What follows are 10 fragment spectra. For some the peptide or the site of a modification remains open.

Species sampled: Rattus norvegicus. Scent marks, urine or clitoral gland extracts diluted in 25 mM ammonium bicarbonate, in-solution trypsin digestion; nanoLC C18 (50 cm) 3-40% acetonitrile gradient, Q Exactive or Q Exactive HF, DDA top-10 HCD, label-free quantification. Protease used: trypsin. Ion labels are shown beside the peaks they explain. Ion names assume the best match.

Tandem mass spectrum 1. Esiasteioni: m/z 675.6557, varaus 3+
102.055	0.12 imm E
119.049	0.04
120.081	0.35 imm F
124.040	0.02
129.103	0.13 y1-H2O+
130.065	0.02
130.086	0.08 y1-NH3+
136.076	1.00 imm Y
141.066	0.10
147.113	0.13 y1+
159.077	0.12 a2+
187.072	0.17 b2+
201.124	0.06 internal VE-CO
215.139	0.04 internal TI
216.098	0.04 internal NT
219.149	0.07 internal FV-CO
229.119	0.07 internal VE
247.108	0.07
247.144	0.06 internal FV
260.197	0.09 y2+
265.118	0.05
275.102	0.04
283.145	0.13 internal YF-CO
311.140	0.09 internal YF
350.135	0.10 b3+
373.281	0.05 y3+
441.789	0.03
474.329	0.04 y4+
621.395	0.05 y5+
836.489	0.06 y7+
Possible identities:
1. GEYFVEYDGENTFTILK (secure, 99%)
Backbone bonds with an ion: 8 of 16
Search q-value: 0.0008

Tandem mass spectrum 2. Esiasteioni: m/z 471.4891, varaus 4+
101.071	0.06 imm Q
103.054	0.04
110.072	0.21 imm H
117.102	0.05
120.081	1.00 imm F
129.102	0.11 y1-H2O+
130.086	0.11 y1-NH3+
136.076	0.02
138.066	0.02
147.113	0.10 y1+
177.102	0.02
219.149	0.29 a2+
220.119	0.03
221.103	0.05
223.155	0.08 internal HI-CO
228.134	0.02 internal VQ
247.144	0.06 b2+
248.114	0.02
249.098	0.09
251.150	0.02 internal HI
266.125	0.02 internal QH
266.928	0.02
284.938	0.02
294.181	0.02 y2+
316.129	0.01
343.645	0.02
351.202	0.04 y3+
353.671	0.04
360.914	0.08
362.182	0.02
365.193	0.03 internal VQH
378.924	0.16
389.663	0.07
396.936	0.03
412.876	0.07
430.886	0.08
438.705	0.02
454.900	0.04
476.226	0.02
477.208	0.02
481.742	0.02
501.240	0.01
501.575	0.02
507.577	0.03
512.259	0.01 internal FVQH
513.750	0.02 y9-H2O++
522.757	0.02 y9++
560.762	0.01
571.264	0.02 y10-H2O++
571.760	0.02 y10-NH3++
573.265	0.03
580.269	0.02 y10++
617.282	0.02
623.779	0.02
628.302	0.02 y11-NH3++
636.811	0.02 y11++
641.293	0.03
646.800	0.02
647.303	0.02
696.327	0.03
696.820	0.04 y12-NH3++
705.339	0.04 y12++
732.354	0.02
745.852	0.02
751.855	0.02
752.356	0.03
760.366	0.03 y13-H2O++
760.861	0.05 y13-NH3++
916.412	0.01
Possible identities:
1. VFVQHIDVLENSLGFK + a calcium ion in place of two protons (+37.947 Da) (site open) (probable, 90%)

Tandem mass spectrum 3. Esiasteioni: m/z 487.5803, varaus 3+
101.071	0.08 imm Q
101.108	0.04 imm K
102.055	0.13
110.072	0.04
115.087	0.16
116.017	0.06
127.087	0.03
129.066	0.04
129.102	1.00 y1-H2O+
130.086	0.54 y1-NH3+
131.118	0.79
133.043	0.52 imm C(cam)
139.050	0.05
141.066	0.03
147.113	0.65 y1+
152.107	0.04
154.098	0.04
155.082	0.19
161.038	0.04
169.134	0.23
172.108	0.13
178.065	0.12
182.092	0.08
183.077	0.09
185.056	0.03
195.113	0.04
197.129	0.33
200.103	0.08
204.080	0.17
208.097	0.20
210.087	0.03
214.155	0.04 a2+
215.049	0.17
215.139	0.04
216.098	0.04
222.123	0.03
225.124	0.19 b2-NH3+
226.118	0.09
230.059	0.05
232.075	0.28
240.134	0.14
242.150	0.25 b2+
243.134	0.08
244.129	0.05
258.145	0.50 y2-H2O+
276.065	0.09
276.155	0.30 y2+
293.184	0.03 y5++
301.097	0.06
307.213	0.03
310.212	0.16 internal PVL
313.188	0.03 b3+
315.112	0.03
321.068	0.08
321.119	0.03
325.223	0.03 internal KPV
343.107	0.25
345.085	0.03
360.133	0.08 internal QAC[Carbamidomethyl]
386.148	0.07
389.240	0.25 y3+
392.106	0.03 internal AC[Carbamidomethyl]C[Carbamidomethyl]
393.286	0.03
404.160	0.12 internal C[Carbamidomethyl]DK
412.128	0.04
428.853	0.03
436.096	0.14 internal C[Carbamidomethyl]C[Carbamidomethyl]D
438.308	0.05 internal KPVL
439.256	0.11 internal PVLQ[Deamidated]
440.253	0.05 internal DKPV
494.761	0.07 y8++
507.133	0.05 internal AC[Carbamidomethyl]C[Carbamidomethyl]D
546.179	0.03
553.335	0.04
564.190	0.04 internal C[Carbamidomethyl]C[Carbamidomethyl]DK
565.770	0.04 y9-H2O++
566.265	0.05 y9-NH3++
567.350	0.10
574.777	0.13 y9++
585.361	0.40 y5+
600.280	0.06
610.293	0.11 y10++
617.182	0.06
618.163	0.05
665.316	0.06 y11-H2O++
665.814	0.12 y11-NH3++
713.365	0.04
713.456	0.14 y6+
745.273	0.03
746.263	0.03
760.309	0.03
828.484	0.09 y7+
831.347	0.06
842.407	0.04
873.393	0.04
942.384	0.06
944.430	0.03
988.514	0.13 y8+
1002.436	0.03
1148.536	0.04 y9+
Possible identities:
1. LQAC[Carbamidomethyl]C[Carbamidomethyl]DKPVLQ[Deamidated]K (secure, 99%)
Backbone bonds with an ion: 9 of 11
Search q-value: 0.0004
Protein: Albumin (Alb, P02770)

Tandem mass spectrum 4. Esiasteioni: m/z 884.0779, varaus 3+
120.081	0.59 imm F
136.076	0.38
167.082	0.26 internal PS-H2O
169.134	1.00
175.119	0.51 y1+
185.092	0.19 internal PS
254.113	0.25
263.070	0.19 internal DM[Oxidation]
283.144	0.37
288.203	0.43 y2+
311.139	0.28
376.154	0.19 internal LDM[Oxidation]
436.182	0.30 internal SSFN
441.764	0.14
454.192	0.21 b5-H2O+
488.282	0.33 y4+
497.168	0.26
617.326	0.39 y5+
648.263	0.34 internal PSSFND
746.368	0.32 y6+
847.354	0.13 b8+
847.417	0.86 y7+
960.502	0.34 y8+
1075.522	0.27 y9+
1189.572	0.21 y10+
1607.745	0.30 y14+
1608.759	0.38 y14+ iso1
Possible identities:
1. ESGPTLDM[Oxidation]PVPSSFNDITQ[Deamidated]EAELR (probable, 90%)
Backbone bonds with an ion: 11 of 23
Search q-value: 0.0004
Protein: Beta-glucuronidase (Gusb, P06760)

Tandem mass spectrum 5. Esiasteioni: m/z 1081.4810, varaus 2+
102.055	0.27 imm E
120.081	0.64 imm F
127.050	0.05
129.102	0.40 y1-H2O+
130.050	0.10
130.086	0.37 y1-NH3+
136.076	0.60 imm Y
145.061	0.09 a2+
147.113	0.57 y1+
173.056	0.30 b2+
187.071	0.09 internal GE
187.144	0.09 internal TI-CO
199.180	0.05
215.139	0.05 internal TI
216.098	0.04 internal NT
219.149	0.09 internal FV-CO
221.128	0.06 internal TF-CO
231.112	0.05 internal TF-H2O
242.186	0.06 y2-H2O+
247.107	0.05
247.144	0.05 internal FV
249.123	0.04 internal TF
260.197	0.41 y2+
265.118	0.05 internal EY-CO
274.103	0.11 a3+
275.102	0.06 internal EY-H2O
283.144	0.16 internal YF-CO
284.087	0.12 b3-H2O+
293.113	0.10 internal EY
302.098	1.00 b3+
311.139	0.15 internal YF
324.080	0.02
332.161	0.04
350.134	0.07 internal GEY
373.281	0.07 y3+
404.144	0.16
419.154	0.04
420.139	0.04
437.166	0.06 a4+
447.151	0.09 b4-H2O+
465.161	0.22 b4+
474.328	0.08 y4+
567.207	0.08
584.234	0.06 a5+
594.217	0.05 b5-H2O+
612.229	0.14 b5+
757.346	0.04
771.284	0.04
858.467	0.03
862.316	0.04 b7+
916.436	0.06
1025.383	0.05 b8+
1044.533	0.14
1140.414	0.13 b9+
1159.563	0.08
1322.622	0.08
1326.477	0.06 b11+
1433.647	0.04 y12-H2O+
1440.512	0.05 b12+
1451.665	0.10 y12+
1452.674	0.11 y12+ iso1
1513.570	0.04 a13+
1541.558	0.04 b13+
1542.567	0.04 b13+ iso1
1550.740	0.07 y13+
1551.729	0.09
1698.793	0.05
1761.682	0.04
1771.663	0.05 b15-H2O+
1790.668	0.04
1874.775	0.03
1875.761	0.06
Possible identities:
1. DGEYFVEYDGENTFTILK with a sodium ion in place of a proton (+21.982 Da) (unlocalised) (probable, 90%)

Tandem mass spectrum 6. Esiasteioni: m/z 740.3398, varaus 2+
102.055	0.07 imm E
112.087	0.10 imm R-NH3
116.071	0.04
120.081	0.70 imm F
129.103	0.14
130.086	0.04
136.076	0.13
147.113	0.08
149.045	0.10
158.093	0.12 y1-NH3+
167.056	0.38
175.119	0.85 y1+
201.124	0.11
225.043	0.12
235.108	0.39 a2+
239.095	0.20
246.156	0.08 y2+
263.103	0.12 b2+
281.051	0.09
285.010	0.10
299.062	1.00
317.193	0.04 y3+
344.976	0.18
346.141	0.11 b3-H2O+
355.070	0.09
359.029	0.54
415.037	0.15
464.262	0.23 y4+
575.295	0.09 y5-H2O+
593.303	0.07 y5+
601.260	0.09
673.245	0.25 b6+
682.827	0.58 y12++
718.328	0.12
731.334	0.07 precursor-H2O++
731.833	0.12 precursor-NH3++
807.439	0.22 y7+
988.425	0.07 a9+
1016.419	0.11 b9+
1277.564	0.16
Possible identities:
1. DFTATDLTEFAAR plus a sodium ion in place of a proton (+21.982 Da), site not determined (probable, 90%)
Protein: 3-ketoacyl-CoA thiolase, mitochondrial (Acaa2, P13437)

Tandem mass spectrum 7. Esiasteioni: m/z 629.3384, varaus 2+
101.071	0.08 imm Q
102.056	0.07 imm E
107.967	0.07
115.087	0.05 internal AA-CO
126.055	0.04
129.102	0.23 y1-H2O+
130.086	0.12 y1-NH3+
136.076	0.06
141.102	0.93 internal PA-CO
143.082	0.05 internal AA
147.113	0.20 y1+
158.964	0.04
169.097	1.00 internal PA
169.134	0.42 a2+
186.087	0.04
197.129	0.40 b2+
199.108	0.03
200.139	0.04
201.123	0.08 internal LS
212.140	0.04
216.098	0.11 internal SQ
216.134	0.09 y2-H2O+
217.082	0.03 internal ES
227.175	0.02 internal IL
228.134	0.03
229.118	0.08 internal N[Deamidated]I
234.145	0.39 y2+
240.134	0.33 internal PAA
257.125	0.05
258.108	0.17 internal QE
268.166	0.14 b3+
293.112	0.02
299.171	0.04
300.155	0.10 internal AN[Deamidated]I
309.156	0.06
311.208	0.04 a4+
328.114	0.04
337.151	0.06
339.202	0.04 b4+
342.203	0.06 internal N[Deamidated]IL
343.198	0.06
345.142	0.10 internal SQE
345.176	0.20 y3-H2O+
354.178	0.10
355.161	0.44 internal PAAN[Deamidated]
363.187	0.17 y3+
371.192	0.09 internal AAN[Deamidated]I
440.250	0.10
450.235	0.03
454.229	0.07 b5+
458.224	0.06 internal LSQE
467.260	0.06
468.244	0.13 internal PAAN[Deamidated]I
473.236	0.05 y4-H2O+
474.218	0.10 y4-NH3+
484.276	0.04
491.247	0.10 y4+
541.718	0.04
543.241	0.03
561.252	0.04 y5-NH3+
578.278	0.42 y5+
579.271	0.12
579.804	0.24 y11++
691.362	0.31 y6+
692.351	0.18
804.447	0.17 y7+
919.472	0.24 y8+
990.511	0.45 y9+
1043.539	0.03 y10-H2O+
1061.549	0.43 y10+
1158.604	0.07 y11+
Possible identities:
1. VPAAN[Deamidated]ILSQESK (secure, 99%)
Backbone bonds with an ion: 11 of 11
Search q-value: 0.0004
Protein: Isovaleryl-CoA dehydrogenase, mitochondrial (Ivd, P12007)

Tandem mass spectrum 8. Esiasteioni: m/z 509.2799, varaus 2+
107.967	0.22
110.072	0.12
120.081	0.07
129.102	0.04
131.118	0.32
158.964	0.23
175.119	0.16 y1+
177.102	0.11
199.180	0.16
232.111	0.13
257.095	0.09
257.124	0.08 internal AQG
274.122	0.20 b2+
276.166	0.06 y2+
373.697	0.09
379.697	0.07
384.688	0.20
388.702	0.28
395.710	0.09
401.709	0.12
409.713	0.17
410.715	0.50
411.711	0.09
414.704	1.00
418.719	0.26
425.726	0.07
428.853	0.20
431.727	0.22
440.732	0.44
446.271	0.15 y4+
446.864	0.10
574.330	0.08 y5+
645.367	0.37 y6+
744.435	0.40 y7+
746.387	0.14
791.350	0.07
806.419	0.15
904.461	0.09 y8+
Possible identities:
1. LC[Carbamidomethyl]VAQGITR (favoured, 75%)

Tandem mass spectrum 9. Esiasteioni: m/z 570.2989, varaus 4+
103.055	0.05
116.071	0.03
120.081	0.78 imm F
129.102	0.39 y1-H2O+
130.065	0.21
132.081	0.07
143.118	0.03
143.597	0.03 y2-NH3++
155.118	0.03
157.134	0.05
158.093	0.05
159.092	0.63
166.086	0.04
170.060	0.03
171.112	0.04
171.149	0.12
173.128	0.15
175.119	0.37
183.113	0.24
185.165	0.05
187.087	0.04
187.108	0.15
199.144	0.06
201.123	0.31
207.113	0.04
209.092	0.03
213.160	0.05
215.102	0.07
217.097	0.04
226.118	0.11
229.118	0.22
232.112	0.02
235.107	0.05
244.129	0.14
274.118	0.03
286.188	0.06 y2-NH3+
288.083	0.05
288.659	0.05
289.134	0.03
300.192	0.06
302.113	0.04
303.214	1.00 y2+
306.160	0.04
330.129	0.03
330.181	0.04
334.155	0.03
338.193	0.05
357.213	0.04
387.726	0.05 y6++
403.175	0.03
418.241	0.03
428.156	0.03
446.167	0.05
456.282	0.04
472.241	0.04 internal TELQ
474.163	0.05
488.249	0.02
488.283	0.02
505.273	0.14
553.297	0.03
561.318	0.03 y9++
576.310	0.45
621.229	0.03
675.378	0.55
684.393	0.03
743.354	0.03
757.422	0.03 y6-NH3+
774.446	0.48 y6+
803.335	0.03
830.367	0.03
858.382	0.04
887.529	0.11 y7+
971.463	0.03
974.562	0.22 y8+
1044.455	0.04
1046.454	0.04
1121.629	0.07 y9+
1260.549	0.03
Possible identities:
1. EQVRLDQ[Deamidated]ETGFSITELQRK (outside chance, 25%)
2. EQ[Deamidated]VRLDQETGFSITELQRK (outside chance, 25%)
3. EQVRLDQETGFSITELQRK selected as M+1 (outside chance, 10%)
The 1 Da shift has two readings: isotope or deamidation.

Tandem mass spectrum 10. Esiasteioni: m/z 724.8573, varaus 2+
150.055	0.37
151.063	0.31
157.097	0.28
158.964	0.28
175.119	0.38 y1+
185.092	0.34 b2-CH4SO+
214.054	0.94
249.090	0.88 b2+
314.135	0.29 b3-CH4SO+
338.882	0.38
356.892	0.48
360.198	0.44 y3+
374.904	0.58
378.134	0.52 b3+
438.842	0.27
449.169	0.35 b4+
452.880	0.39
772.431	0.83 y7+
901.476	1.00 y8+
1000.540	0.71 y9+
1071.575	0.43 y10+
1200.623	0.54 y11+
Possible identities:
1. TM[Oxidation]EAVQ[Deamidated]GLLEQGR (secure, 99%)
Backbone bonds with an ion: 7 of 12
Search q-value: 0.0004
Protein: Fatty acid synthase (Fasn, P12785)